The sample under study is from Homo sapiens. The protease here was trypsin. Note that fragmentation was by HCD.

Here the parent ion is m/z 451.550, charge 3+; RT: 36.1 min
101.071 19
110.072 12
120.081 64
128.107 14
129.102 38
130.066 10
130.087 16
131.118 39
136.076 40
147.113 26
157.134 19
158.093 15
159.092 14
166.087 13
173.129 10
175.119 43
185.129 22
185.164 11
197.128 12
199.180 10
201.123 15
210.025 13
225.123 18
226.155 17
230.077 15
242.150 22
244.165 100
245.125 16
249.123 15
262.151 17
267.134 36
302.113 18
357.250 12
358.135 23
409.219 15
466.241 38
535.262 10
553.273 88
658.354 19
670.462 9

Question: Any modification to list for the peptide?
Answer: No reportable modification.

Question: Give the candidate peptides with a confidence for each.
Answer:
1. DNQIDTLSGFSR | 90%

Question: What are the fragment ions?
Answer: y1 +R (175.119), y2 +S (262.151), y3 +F (409.219), y4 +G (466.241), y5 +S (553.273), b2 +DN (230.077), b3 +Q (358.135), y1-NH3 (158.093), y2-NH3 (245.125), y5-H2O (535.262), Imm-Q (101.071), Imm-F (120.081)

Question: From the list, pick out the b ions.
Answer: b2 and b3.